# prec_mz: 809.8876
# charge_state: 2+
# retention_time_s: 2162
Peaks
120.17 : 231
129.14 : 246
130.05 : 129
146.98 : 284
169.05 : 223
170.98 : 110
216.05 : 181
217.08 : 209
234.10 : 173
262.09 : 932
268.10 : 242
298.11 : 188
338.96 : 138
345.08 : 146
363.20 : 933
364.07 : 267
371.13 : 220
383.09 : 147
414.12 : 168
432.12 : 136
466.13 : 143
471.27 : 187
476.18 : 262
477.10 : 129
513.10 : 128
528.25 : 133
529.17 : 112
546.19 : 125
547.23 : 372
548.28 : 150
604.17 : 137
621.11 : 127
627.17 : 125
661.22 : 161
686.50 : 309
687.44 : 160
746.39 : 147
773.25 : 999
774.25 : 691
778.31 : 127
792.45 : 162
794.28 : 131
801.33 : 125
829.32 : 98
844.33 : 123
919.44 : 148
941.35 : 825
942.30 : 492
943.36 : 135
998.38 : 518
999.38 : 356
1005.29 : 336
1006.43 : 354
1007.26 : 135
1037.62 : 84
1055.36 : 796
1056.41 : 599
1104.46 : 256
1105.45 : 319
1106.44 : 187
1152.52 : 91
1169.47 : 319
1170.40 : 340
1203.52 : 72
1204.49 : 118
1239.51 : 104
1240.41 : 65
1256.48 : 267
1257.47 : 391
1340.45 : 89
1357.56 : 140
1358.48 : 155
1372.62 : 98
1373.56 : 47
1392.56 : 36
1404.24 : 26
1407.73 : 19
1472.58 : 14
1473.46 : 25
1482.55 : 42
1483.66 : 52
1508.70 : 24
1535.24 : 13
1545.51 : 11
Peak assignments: 146.98 (y(1)+ +K) | 476.18 (y(4)+ +ITD) | 547.23 (y(5)+ +A) | 773.25 (y(7)+ +PE) | 844.33 (y(8)+ +A) | 941.35 (y(9)+ +P) | 471.27 (y(9)++) | 998.38 (y(10)+ +G) | 1055.36 (y(11)+ +G) | 528.25 (y(11)++) | 1169.47 (y(12)+ +N) | 621.11 (b(6)+) | 943.36 (b(10)+) | 1472.58 (b(15)+) | 432.12 (b(4)-H2O+) | 546.19 (b(5)-H2O+) | 604.17 (b(6)-NH3+) | 661.22 (b(7)-NH3+) | 829.32 (b(9)-NH3+) | 234.10 (a(2)+) | 262.09 (y(2)+ or b(2)+) | 345.08 (b(3)-H2O+ or y(3)-H2O+) | 363.20 (y(3)+ or b(3)+) | 1239.51 (b(13)-NH3+ or y(13)-NH3+) | 1256.48 (y(13)+ or b(13)+) | 1340.45 (b(14)-NH3+ or y(14)-NH3+) | 1357.56 (y(14)+ or b(14)+) | 548.28 (y(5)+ isotope) | 942.30 (y(9)+ isotope) | 999.38 (y(10)+ isotope) | 1056.41 (y(11)+ isotope)
Peptide call: FNTSNGGPAPEAITDK, 99%
Elemental formula: C69H107N19O26
Calculated mass: 1617.7635 Da
Share of listed intensity explained: 54%
Bond coverage: 10 of 15
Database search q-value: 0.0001
Precursor neutral mass: 1617.761 Da
Order taken from the database: F1-S4, I13-D15

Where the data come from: Source species: Xenopus laevis. Experimental condition: material: egg extract; extract: biotinylated H3.3 N-terminal tail peptide pull-down, streptavidin beads. Peptides were generated by digestion with trypsin. Fragmentation by HCD; spectra measured on Orbitrap Fusion. Fragment tolerance: 0.5 m/z.